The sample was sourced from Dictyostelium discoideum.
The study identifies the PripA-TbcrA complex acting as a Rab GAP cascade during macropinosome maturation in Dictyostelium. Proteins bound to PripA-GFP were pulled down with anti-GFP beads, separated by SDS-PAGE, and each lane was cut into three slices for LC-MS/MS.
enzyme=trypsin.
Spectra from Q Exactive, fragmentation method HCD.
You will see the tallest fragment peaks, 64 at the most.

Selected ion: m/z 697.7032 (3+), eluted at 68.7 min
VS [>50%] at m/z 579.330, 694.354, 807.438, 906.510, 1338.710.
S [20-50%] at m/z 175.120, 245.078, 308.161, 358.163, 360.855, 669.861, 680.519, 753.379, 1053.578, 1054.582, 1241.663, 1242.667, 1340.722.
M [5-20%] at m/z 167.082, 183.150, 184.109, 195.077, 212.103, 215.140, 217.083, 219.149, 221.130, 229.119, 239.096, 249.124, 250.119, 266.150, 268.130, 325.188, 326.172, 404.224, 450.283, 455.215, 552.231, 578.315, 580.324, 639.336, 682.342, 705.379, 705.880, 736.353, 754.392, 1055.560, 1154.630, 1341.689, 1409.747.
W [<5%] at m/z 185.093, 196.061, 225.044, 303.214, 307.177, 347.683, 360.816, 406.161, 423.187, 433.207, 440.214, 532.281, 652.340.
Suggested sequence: NPLDELAPSTFVLDEFKR
Confidence in the match: 99%
PTMs: none | Monoisotopic mass: 2090.0684 Da | Explained intensity: 82% | Backbone bonds with an ion: 15 of 17 | Source protein: Glutathione S-transferase domain-containing protein (efa1G, B0G141) | Location: 250-267 | Species: Dictyostelium discoideum | Neutral mass: 2090.088 Da | Residues the ladder does not order: N1-P2, E5-L6
Marked peaks:
- int(PS-H2O), 167.082
- y1, 175.120
- a2, 184.109
- int(PS), 185.093
- b2-NH3, 195.077
- b2, 212.103
- int(DE-CO), 217.083
- int(TF-CO), 221.130
- int(LD), 229.119
- int(DE), 245.078
- int(TF), 249.124
- y2, 303.214
- b3-H2O, 307.177
- b3-NH3, 308.161
- b3, 325.188
- int(PLD), 326.172
- y5^2+, 347.683
- int(LDE), 358.163
- y6^2+, 404.224
- b4-NH3, 423.187
- int(PSTF), 433.207
- b4, 440.214
- y3, 450.283
- int(PLDE), 455.215
- int(PSTFV), 532.281
- b5-NH3, 552.231
- y4, 579.330
- int(PLDELA), 639.336
- y11^2+, 669.861
- b6, 682.342
- y5, 694.354
- y12^2+, 705.379
- y12^2+ iso1, 705.880
- b7-NH3, 736.353
- b7, 753.379
- y6, 807.438
- y7, 906.510
- y8, 1053.578
- y8 iso1, 1054.582
- y9, 1154.630
- y10, 1241.663
- y10 iso1, 1242.667
- y11, 1338.710
- y12, 1409.747